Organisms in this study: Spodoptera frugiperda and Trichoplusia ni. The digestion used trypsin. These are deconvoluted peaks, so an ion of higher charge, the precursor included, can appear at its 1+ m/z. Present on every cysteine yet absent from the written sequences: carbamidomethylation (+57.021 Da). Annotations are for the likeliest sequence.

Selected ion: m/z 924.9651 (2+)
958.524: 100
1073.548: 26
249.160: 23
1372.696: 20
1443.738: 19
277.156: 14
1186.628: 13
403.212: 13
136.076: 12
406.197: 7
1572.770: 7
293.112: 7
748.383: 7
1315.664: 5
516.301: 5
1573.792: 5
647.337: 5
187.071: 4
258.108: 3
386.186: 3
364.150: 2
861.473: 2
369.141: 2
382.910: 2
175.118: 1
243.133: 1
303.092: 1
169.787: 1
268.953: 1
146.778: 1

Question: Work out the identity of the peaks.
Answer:
175.12	y1
403.21	y3
516.30	y4
647.34	y5
748.38	y6
861.47	y7
958.52	y8
1073.55	y9
1186.63	y10
1315.66	y11
1372.70	y12
1443.74	y13
1572.77	y14
277.16	b2
406.20	b3
386.19	y3-17
249.16	a2
187.07	GE internal
243.13	EL internal
258.11	EAG internal
293.11	YE internal
364.15	YEA internal
136.08	immonium Y

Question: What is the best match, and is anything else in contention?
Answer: LYEAGELDPLTMLPMR (very strong, 99%)

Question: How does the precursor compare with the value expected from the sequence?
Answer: Since the calculated m/z is 924.9653, the error works out to -0.3 ppm.